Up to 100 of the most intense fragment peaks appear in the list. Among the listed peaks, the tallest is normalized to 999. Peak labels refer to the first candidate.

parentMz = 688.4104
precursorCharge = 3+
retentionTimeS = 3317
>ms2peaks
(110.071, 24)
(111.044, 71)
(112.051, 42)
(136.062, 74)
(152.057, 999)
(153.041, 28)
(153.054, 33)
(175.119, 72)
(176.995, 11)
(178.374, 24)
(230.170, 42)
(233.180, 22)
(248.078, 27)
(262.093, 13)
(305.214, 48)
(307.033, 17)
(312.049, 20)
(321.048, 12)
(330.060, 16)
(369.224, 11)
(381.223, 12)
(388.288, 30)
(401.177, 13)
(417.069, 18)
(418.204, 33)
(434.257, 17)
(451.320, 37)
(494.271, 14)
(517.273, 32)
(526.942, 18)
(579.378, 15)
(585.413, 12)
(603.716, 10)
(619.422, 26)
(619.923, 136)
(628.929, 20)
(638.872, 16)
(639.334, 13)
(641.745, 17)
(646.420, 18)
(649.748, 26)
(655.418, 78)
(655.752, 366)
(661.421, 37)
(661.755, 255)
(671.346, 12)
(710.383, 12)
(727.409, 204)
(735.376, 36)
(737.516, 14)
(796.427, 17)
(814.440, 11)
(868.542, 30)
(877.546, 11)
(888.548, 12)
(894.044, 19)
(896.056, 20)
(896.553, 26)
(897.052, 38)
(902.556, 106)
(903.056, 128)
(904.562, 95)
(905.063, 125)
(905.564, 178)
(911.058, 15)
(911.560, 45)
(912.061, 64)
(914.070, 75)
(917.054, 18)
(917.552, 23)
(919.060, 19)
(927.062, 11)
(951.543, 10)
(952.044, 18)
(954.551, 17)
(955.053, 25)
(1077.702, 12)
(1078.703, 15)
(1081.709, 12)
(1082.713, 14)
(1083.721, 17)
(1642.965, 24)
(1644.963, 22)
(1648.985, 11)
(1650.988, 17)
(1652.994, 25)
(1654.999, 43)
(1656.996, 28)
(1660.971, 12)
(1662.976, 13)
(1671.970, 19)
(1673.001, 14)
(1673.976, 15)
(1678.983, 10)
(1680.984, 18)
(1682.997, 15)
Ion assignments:
175.119,y1 +R
418.204,y3 +NE
517.273,y4 +V
727.409,y6 +PI
737.516,b1 +[TMTpro]-K[TMTpro]
585.413,b2^2 +K[TMTpro]
401.177,y3-17
710.383,y6-17
796.427,y7-98
619.923,b3-98^2
655.752,parent-98^3
305.214,cleaved tag
Rank 1: [TMTpro]-K[TMTpro]K[TMTpro]S[Phospho]PIVNER
Confidence: very strong
Formula: C70[13C]21H159N18[15N]6O26P | Error: -1.4 ppm | Explained intensity: 21% | Bonds covered: 6 of 8 | Observed mass: 2062.209 Da

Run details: Sample: Mus musculus. Sample conditions: material: pancreas tissue; extract: phosphopeptide enrichment (Fe-NTA). Proteins were subjected to digestion with trypsin. Instrument: Orbitrap Fusion Lumos; fragmentation: HCD.